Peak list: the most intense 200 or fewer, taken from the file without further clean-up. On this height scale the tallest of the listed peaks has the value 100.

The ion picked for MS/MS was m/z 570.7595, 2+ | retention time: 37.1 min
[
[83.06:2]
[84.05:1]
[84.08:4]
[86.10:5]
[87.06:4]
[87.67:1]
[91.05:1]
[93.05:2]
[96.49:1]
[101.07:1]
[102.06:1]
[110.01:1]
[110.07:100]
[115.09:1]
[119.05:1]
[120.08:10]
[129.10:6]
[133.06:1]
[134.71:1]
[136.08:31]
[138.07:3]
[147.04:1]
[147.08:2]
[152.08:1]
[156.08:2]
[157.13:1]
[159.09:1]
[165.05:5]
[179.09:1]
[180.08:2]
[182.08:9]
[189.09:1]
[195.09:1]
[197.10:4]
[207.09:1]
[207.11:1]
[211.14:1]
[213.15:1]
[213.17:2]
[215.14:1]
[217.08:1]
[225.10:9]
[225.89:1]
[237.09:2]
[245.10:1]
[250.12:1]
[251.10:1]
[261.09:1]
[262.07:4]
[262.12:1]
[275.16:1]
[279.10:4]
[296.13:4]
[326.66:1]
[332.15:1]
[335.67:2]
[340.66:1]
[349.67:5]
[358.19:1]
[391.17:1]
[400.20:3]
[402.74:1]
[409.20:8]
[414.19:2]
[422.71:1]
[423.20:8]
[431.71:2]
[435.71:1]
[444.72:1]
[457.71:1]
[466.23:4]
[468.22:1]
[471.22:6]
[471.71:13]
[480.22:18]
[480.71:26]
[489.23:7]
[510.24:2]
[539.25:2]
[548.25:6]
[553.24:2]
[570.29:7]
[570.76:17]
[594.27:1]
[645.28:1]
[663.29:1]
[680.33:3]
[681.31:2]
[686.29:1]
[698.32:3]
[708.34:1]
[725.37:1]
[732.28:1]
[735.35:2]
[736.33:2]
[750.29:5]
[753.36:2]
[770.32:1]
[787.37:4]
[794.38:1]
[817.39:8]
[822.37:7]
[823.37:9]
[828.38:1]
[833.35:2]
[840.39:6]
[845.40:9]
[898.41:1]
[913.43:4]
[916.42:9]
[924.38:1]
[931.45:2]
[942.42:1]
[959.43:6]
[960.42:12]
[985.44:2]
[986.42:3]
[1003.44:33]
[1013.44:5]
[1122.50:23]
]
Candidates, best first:
* HSERTSFNY (very strong, 99%)
Modified residues: none | Theoretical neutral mass: 1139.4996 Da | Intensity explained: 59% | Backbone bonds with an ion: 7 of 8 | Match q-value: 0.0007 | Organism: Homo sapiens | Measured neutral mass: 1139.504 Da | Residues the ladder does not order: T5-S6
Annotated peaks:
182.08 y1
296.13 y2
787.37 y6
916.42 y7
1003.44 y8
225.10 b2
510.24 b4
698.32 b6
349.67 b6 2+
845.40 b7
423.20 b7 2+
959.43 b8
480.22 b8 2+
279.10 y2-NH3
898.41 y7-H2O
985.44 y8-H2O
986.42 y8-NH3
207.09 b2-H2O
594.27 b5-NH3
340.66 b6-H2O 2+
828.38 b7-NH3
414.19 b7-H2O 2+
471.22 b8-H2O 2+
471.71 b8-NH3 2+
197.10 a2
817.39 a7
931.45 a8
570.76 prec 2+
189.09 internal TS
217.08 internal SE
262.12 internal FN
84.05 imm E-H2O
87.06 imm N
102.06 imm E
110.07 imm H
120.08 imm F
136.08 imm Y

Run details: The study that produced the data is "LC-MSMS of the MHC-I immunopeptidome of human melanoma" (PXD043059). Species sampled: Homo sapiens. The sample: extract: MHC class I immunoprecipitated peptides. No digest: the peptides were measured without adding a protease. The mass spectrometer used for acquisition was orbitrap.